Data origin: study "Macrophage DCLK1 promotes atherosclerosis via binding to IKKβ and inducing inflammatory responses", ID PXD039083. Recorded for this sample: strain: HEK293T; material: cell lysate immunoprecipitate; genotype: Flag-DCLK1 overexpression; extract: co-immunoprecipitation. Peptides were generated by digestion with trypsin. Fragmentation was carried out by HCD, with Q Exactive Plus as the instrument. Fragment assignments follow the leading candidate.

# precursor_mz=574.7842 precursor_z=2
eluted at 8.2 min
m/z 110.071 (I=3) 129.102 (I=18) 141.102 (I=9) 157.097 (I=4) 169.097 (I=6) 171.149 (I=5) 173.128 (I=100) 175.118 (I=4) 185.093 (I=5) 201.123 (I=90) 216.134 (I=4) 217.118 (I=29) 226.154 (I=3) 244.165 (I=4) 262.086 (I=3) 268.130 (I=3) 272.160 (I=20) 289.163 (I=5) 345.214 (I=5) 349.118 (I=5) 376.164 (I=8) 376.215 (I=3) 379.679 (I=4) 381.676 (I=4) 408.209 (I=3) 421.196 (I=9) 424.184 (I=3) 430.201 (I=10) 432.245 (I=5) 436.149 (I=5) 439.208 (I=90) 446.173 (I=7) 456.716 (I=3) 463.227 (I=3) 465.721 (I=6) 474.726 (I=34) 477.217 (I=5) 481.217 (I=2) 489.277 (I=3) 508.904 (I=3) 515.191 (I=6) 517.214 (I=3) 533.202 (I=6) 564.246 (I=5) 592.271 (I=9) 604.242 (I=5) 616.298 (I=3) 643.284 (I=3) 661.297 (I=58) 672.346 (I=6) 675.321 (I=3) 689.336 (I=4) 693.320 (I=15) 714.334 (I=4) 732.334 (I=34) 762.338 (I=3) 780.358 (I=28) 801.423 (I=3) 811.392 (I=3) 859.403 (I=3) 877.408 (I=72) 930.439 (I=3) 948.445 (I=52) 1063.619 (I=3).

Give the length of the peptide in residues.
Residue count: 11.

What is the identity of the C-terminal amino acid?
T, that is, threonine.

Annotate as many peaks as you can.
217.12 y2; 345.21 y3; 432.25 y4; 592.27 y5; 693.32 y6; 780.36 y7; 877.41 y8; 439.21 y8²⁺; 948.45 y9; 474.73 y9²⁺; 201.12 b2; 272.16 b3; 762.34 y7-H2O; 381.68 y7-H2O²⁺; 859.40 y8-H2O; 430.20 y8-H2O²⁺; 930.44 y9-H2O; 465.72 y9-H2O²⁺; 173.13 a2; 244.17 a3; 141.10 internal-AP-CO; 157.10 internal-PS-CO; 169.10 internal-AP; 185.09 internal-PS; 216.13 internal-SK; 226.15 internal-KP; 262.09 internal-TC(+57.02); 349.12 internal-STC(+57.02); 376.16 internal-C(+57.02)SK; 436.15 internal-STC(+57.02)S; 446.17 internal-PSTC(+57.02); 533.20 internal-PSTC(+57.02)S; 661.30 internal-PSTC(+57.02)SK

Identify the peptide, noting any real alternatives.
1. TVAPSTC(+57.02)SKPT: confident

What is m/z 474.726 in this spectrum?
The signal at m/z 474.726 is annotated y9²⁺: the last 9 residues (APSTCSKPT), charge 2+.

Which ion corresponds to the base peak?
For m/z 173.128, the assignment is a2: the first 2 residues (TV), charge 1+, minus CO.

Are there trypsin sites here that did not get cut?
There are none.